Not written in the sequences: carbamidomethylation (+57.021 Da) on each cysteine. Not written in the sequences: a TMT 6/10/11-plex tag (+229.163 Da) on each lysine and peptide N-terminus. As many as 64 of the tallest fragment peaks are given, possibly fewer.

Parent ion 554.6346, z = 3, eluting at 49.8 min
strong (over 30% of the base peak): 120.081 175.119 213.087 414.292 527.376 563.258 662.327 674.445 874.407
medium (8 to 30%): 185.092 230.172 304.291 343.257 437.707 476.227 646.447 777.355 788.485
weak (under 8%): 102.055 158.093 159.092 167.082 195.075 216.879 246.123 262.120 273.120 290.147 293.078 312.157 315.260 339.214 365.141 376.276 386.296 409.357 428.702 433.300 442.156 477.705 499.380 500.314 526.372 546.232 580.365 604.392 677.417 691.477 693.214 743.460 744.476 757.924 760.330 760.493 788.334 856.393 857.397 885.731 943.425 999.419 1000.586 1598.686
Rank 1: LALFNPDVSWDR 0.99
Mods: only the fixed ones | Molecular formula: C74[13C]4H117N18[15N]O21 | Monoisotopic mass: 1660.8776 Da | Mass error: +2.6 ppm | Intensity explained: 83% | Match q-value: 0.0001 | Order not shown by the fragments: none
Matched peaks: 120.08 [immonium F], 158.09 [y1-NH3], 159.09 [immonium W], 175.12 [y1], 185.09 [int(PD-CO)], 213.09 [int(PD)], 230.17 [intact tag], 262.12 [int(FN)], 273.12 [y2-NH3], 290.15 [y2], 312.16 [int(PDV)], 315.26 [a1], 343.26 [b1], 386.30 [a2], 414.29 [b2], 428.70 [y7-H2O++], 437.71 [y7++], 476.23 [y3], 499.38 [a3], 527.38 [b3], 546.23 [y4-NH3], 563.26 [y4], 646.45 [a4], 662.33 [y5], 674.45 [b4], 760.33 [y6-NH3], 760.49 [a5], 777.36 [y6], 788.49 [b5], 856.39 [y7-H2O], 857.40 [y7-H2O 13C], 874.41 [y7]

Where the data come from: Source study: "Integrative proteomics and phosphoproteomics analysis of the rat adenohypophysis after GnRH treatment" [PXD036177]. In terms of species, the sample is from Rattus norvegicus. Recorded for this sample: material: adenohypophysis; multiplexed conditions: negative control and GnRH (gonadorelin) treated. The peptides result from digestion with trypsin. The instrument was Q Exactive HF, and the fragmentation method was HCD.